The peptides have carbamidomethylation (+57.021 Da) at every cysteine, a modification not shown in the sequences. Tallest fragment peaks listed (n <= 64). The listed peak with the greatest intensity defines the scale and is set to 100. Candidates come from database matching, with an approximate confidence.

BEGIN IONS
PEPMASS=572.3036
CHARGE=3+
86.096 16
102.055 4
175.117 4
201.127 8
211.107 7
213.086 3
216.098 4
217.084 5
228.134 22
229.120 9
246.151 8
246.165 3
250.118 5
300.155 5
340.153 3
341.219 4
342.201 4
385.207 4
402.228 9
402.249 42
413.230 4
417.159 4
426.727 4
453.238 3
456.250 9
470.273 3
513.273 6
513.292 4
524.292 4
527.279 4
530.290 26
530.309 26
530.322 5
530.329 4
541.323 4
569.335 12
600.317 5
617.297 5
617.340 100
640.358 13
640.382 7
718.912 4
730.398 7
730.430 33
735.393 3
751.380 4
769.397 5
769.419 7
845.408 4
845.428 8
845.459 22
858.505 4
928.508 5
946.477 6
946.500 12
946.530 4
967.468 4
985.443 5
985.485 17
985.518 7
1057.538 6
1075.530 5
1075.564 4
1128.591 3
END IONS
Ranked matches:
1. VQLDLAETDLSQGVAR, 0.99
Calculated mass: 1713.8897 Da
Intensity explained: 68%
Protein match: Extended synaptotagmin-1 (ESYT1, Q9BSJ8)
Protein positions: 1076-1091
Organism: Homo sapiens
Observed mass: 1713.889 Da
Matched peaks:
mz,ion
86.096,Imm-L/I
102.055,Imm-E
175.117,y1
211.107,b2-NH3
216.098,int(SQ)
217.084,int(TD)
228.134,b2
229.120,int(LD)
300.155,int(DLA)
341.219,b3
402.249,y4
456.250,b4
513.273,y5-NH3
530.309,y5
569.335,b5
600.317,y6-NH3
617.340,y6
640.358,b6
730.430,y7
735.393,y14-H2O 2+
769.419,b7
845.459,y8
928.508,y9-H2O
946.500,y9
967.468,b9-H2O
985.485,b9
1057.538,y10-H2O
1075.530,y10
1128.591,y11-H2O

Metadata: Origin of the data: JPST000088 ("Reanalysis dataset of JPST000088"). The sample was sourced from Homo sapiens. Human dermal fibroblast proteome digested, analysed without prefractionation on a two-meter-long monolithic silica C18 capillary column coupled to a TripleTOF 5600; searched with ProteinPilot, X!Tandem and Comet at 1% FDR. Digested with trypsin. The instrument used was TripleTOF 5600.